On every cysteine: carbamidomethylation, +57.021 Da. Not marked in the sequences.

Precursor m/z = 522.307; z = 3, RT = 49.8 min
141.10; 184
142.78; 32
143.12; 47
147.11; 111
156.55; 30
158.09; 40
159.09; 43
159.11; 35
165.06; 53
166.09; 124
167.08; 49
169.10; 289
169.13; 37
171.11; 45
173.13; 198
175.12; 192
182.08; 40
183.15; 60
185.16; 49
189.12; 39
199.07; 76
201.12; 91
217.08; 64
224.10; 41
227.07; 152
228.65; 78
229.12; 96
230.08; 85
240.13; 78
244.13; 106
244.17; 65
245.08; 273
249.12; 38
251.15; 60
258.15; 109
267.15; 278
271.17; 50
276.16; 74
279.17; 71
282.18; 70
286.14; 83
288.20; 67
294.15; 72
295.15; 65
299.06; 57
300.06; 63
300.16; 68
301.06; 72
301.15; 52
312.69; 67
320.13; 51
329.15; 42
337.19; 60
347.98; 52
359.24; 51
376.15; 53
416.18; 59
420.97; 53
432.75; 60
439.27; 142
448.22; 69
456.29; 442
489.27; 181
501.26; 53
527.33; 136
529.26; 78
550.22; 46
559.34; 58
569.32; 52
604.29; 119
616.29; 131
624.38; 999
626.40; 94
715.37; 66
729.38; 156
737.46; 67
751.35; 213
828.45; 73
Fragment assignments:
y1 +R	175.12
y2 +L	288.20
y3 +A	359.24
y4 +P	456.29
y4²⁺	228.65
y5 +A	527.33
y6 +P	624.38
y6²⁺	312.69
y7 +L	737.46
b2 +SL	201.12
b6	616.29
b7 +L	729.38
b8 +V	828.45
y1-NH3	158.09
y2-NH3	271.17
y4-NH3	439.27
a2	173.13
int APA	240.13
int LPA	282.18
int GDL	286.14
int DKG	301.15
int PAPA	337.19
int DKGD	416.18
Possible identities: {"SLDKGDLVLPAPALR": "99%"}
Molecular formula: C70H121N19O21
Theoretical neutral mass: 1563.8984 Da
Share of listed intensity explained: 42%
Bond coverage: 10 of 14
Precursor neutral mass: 1563.899 Da
Order not shown by the fragments: S1-L2, D3-D6

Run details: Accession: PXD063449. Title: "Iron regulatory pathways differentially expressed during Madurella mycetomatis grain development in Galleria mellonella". Material from Madurella mycetomatis was analysed. Sample details: strain: MM55; material: mycelia; treatment: iron limitation; time: 7 days; medium: iron-deplete yeast nitrogen base with glucose and glutamine, pH 6.5; extract: SDS lysate, FASP tryptic digest. Proteolysis: trypsin. Instrument: Q Exactive; fragmentation: HCD.